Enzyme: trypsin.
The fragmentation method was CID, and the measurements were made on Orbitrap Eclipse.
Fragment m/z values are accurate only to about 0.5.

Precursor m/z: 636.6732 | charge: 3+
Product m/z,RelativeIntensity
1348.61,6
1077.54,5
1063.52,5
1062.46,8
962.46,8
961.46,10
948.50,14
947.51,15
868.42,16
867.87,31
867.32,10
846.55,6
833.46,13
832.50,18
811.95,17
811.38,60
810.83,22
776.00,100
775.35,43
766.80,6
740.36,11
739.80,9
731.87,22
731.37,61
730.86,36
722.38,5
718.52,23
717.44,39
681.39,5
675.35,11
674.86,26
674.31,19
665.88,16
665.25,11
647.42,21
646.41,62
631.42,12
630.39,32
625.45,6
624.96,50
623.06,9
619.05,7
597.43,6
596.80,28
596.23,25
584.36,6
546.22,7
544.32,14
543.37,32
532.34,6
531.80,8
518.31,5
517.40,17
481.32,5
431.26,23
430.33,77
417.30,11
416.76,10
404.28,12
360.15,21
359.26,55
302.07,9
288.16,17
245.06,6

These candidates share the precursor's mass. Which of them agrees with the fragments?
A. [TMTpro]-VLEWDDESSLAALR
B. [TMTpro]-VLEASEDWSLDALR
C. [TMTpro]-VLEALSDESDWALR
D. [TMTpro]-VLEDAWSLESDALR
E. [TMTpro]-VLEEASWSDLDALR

The answer is A. Matched b and y fragment ions: 15 for A, 10 for B, 8 for C, 7 for D and 10 for E.

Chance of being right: 99%
Annotated peaks: y2 = 288.16 | y3 = 359.26 | y4 = 430.33 | y5 = 543.37 | y6 = 630.39 | y7 = 717.44 | y8 = 846.55 | y9 = 961.46 | y9^2+ = 481.32 | b1 = 404.28 | b2 = 517.40 | b3 = 646.41 | b4 = 832.50 | b4^2+ = 416.76 | b5 = 947.51 | b6 = 1062.46 | b6^2+ = 531.80 | b7^2+ = 596.23 | b10^2+ = 740.36 | b11^2+ = 775.35 | b12^2+ = 811.38 | b13^2+ = 867.87 | y11-18^2+ = 623.06 | b9-18^2+ = 674.31 | b10-18^2+ = 730.86 | y4 iso1 = 431.26 | b2 iso1 = 518.31 | y5 iso1 = 544.32 | y6 iso1 = 631.42 | b3 iso1 = 647.42 | y7 iso1 = 718.52 | b6 iso1 = 1063.52